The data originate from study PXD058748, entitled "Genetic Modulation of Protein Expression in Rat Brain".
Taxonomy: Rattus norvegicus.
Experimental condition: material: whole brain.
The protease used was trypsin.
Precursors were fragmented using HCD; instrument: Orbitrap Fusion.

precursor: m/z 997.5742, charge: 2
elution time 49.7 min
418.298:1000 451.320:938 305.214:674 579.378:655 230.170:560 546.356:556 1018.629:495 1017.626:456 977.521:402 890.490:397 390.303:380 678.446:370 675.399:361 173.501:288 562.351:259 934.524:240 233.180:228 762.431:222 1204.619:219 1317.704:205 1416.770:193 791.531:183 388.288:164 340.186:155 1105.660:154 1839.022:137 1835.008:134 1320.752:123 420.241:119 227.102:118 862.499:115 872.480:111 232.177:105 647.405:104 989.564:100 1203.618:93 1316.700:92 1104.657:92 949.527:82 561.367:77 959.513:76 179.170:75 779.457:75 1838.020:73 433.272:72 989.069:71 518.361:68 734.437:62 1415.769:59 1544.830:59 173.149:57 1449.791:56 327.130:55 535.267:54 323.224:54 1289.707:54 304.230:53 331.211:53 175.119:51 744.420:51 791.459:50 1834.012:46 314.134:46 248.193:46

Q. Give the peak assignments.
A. 418.298 = b_1, 451.320 = y_1, 305.214 = cleaved tag, 579.378 = y_2, 546.356 = b_2, 1018.629 = y_6 isotope, 1017.626 = y_6, 977.521 = b_6, 890.490 = b_5, 390.303 = a_1, 678.446 = y_3, 675.399 = b_3, 562.351 = y_2-NH3, 762.431 = b_4, 791.531 = y_4, 340.186 = int(PEL), 227.102 = int(PE), 862.499 = a_5, 872.480 = b_5-H2O, 647.405 = a_3, 989.564 = prec-NH3 2+ isotope, 1203.618 = b_8, 1316.700 = b_9, 1104.657 = y_7, 949.527 = a_6, 561.367 = y_2-H2O, 959.513 = b_6-H2O, 989.069 = prec-NH3 2+, 518.361 = a_2, 734.437 = a_4, 1415.769 = b_10, 744.420 = b_4-H2O, 314.134 = int(SPE)

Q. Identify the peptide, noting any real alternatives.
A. (+304.21)-LQESQSPELVQK(+304.21) (very high, 99%)

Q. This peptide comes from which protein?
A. Protein OS-9 (Os9, Q5RKH6), residues 503 to 514; the same sequence is also encoded elsewhere (other genes: 1).

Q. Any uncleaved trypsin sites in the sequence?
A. Missed sites: 0.

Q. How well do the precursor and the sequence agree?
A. Theoretical m/z = 997.5743, thus error = -0.1 ppm.